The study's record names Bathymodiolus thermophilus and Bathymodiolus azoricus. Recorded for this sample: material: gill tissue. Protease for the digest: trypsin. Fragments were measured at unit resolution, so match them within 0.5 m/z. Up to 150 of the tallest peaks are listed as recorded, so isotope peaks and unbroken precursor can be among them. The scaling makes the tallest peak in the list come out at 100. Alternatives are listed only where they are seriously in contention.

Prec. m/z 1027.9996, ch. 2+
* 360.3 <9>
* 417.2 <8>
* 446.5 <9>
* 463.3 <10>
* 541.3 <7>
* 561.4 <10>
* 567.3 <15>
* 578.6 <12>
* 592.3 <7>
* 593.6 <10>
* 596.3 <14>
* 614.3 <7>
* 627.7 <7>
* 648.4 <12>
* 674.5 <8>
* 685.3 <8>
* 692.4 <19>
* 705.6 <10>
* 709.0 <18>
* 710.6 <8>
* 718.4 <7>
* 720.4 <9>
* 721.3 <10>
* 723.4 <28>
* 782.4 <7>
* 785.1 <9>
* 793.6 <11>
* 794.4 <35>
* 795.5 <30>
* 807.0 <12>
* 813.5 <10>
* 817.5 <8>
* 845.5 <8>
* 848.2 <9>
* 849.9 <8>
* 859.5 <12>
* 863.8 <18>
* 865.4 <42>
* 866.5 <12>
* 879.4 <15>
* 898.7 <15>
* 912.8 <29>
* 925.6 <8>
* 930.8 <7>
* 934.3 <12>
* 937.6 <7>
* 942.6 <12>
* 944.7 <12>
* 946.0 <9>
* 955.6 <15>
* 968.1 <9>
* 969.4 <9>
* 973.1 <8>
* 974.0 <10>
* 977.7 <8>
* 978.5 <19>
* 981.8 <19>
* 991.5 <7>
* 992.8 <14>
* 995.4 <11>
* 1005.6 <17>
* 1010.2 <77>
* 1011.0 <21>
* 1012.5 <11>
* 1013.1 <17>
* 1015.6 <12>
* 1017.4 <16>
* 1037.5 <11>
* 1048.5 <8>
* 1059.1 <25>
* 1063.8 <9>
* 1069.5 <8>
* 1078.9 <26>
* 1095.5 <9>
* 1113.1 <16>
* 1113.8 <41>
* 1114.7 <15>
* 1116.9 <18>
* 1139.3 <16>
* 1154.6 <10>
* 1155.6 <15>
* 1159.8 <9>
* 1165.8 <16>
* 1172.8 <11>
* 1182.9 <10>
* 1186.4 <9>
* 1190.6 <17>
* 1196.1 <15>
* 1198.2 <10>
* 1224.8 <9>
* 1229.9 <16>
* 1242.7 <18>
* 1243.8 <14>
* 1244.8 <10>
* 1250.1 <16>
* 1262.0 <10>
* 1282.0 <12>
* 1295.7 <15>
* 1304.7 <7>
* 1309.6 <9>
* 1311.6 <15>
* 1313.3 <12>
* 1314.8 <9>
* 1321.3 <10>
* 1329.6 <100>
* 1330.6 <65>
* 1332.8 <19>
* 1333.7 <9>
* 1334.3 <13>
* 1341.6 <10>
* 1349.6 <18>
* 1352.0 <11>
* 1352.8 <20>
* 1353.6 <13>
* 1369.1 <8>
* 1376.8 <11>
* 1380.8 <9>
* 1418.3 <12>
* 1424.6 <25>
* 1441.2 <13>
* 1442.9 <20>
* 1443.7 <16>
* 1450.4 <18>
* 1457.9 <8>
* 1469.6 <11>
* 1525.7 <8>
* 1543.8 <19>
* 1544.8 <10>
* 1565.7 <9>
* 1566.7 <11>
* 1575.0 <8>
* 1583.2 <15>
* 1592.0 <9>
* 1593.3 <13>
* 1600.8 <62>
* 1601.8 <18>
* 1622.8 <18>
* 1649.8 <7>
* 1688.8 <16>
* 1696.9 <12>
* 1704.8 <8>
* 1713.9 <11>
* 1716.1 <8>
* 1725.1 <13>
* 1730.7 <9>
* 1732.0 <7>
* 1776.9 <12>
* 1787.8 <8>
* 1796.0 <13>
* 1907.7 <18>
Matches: {"VNQIGTLSETFAAMEMANK": 0.99}
PTMs: none
Molecular formula: C87H143N23O30S2
Error: +1.6 ppm
Backbone bonds with an ion: 13 of 18
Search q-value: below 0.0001
Precursor neutral mass: 2053.985 Da
Order taken from the database: N2-Q3, T6-L7, M16-K19
Matched peaks: y4+ at 463.3; y5+ at 592.3; y6+ at 723.4; y7+ at 794.4; y8+ at 865.4; y9+ at 1012.5; y10+ at 1113.8; y11+ at 1242.7; y12+ at 1329.6; y14+ at 1543.8; y15+ at 1600.8; y16+ at 1713.9; y18++ at 978.5; b8+ at 813.5; b9+ at 942.6; b11+ at 1190.6; b13+ at 1332.8; y16-NH3+ at 1696.9; b6-NH3+ at 596.3; b9-NH3+ at 925.6; b13-H2O+ at 1314.8; b17-H2O+ at 1776.9; y8+ isotope at 866.5; y10+ isotope at 1114.7; y11+ isotope at 1243.8; y12+ isotope at 1330.6; b13+ isotope at 1333.7; y14+ isotope at 1544.8; y15+ isotope at 1601.8